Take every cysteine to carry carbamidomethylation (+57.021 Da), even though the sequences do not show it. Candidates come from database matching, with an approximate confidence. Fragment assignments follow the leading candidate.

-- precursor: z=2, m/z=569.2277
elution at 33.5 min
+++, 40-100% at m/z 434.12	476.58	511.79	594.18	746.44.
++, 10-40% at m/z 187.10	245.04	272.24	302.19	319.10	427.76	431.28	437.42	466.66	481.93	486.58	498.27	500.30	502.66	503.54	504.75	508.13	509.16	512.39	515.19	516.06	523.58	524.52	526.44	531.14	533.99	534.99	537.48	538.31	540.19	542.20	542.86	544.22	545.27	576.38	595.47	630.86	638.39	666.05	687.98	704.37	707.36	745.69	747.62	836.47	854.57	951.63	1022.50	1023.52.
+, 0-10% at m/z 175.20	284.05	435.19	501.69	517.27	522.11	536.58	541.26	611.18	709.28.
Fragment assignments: y1 = 175.20, b2 = 187.10, b3-H2O = 284.05, b3 = 302.19, y3 = 319.10, b4 = 431.28, y4 = 434.12, y4+i = 435.19, y8²⁺ = 476.58, b5 = 544.22, b5+i = 545.27, y5 = 594.18, b6 = 704.37, y6 = 707.36, y7 = 836.47
What it could be:
1) GEDELCDSGR (firm, 99%)
Mods: only the fixed ones
Elemental formula: C42H68N14O21S
Precursor mass error: +0.4 ppm
From protein: A-kinase anchor protein 8 (AKAP8, O43823)
Location: 346-355
Taxon: Homo sapiens

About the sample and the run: Species: Homo sapiens. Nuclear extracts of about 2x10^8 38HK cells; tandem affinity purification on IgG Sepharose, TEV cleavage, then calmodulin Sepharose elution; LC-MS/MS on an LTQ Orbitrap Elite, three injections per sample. The sample: strain: 38HK (HPV38 E6/E7-transformed keratinocytes); material: nuclear protein extract; extract: tandem affinity purification (IgG then calmodulin). Digested with trypsin. Instrument: LTQ Orbitrap Elite; fragmentation: CID. Low-resolution MS/MS; allow 0.5 m/z on fragment masses.